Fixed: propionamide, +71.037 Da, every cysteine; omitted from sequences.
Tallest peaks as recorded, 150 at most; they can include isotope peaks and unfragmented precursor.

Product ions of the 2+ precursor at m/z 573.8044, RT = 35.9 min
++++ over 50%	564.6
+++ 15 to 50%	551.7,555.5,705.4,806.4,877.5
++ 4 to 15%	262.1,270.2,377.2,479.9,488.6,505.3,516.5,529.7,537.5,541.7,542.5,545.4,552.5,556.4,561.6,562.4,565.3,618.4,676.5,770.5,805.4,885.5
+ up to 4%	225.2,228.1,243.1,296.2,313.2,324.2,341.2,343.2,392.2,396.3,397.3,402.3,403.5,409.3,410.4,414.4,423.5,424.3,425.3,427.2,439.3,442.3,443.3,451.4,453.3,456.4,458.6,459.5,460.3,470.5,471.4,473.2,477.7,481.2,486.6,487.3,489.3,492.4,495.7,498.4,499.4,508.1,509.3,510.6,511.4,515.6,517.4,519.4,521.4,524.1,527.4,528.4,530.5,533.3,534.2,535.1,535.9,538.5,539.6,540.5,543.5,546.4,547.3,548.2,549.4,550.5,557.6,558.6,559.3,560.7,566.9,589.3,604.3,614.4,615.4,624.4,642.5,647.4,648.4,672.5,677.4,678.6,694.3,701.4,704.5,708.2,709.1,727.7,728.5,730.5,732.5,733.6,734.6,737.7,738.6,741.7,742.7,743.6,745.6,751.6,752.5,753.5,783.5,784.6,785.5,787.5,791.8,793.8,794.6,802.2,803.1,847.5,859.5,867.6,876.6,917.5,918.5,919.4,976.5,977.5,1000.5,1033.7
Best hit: LGVATSLQN[Deamidated]DK, 0.99
Monoisotopic mass: 1145.5928 Da
Precursor mass error: +1.2 ppm
Share of listed intensity explained: 37%
Protein's organism: Clostridioides difficile
Observed mass: 1145.594 Da
Residues the ladder does not order: none
Fragment assignments: b3 270.2 | b4 341.2 | y3 377.2 | b5-H2O 424.3 | b5 442.3 | y4 505.3 | precursor-H2O 2+ 564.6 | y5 618.4 | b7 642.5 | y6 705.4 | b8-H2O 752.5 | b8 770.5 | y7 806.4 | b9-H2O 867.6 | y8 877.5 | b9 885.5 | y9 976.5 | y9 13C 977.5 | b10 1000.5 | y10 1033.7

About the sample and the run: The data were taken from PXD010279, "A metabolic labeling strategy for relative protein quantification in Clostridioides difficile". Material from Clostridioides difficile 630 was analysed. Experimental condition: strain: 630Δerm; material: cells; extract: cytosolic protein fraction; medium: brain heart infusion (BHI) complex medium; time: late exponential phase; internal standard: 15N-labelled cells grown on 15N-CDCM. Digestion protease: trypsin. Spectra were acquired by CID fragmentation; the instrument was LTQ Orbitrap Velos. The fragment scans are low resolution (about ±0.5 m/z).